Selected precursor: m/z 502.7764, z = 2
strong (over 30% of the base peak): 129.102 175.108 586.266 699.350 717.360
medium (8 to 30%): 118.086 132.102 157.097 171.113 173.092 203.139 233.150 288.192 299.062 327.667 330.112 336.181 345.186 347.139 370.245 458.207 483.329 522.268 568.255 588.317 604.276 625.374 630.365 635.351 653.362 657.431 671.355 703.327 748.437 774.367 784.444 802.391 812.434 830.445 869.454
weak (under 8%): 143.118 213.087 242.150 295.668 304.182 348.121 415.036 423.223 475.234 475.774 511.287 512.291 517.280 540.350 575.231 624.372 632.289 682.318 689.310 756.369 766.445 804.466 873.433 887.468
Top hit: EAM[Oxidation]KQILGV
Assignment confidence: confident, 99%
PTMs: oxidation on M3
Formula: C43H77N11O14S
Monoisotopic mass: 1003.5372 Da
Share of listed intensity explained: 57%
Bonds covered: 6 of 8
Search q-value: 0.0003
Species: Homo sapiens
Precursor neutral mass: 1003.538 Da
Order taken from the database: E1-A2, K4-Q5
Matched peaks: 118.086 y1, 175.108 y2, 288.192 y3, 657.431 y6, 804.466 y7, 348.121 b3, 604.276 b5, 717.360 b6, 830.445 b7, 887.468 b8, 157.097 y2-H2O, 330.112 b3-H2O, 458.207 b4-H2O, 586.266 b5-H2O, 653.362 b6-CH4SO, 699.350 b6-H2O, 766.445 b7-CH4SO, 812.434 b7-H2O, 869.454 b8-H2O, 173.092 a2, 143.118 internal LG-CO, 171.113 internal LG, 242.150 internal QI, 370.245 internal KQI, 475.234 internal AM[Oxidation]KQ, 483.329 internal KQIL, 517.280 internal M[Oxidation]KQI

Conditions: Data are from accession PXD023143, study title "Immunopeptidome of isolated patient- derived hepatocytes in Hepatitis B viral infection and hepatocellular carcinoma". Species sampled: Homo sapiens. Sample details: extract: HLA-I bound peptides (immunoprecipitation). Keep in mind that nobody digested this sample with a protease before measuring it. These are HCD spectra acquired on Orbitrap Fusion Lumos.